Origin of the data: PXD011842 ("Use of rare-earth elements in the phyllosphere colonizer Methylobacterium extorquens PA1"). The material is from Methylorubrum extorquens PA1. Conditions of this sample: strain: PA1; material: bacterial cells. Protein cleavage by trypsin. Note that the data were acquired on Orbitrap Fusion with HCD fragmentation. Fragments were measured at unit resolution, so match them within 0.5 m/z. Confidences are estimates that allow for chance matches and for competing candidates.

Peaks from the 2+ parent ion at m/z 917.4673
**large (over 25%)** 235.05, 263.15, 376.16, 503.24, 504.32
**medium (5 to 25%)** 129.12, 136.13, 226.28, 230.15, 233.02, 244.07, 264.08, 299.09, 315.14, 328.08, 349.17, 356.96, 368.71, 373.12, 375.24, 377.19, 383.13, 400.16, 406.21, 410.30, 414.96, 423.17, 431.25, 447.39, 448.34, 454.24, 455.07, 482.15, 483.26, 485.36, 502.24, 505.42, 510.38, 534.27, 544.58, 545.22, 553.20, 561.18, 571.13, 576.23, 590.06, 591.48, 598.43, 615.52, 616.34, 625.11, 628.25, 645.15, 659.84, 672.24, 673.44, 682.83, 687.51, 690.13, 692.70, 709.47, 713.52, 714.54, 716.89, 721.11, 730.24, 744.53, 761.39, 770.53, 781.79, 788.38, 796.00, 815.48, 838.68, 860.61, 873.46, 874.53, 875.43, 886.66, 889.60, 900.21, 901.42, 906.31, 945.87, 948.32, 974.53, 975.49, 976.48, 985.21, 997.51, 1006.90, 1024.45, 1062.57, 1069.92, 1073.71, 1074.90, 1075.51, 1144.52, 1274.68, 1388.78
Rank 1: YVLANEAVTC(cam)PIPGMAK (confidence 99%)
Calculated mass: 1832.9165 Da
Precursor mass error: +1.9 ppm
Stretches of unproven order: Y1-V2, N5-E6, M15-K17
What each peak is: 349.17 y(3) | 406.21 y(4) | 503.24 y(5) | 616.34 y(6) | 713.52 y(7) | 873.46 y(8) | 974.53 y(9) | 1073.71 y(10) | 1144.52 y(11) | 263.15 b(2) | 376.16 b(3) | 447.39 b(4) | 761.39 b(7) | 860.61 b(8) | 129.12 y(1)-H2O | 485.36 y(5)-H2O | 598.43 y(6)-H2O | 721.11 y(14)-H2O 2+ | 673.44 b(6)-NH3 | 235.05 a(2) | 377.19 b(3) isotope | 504.32 y(5) isotope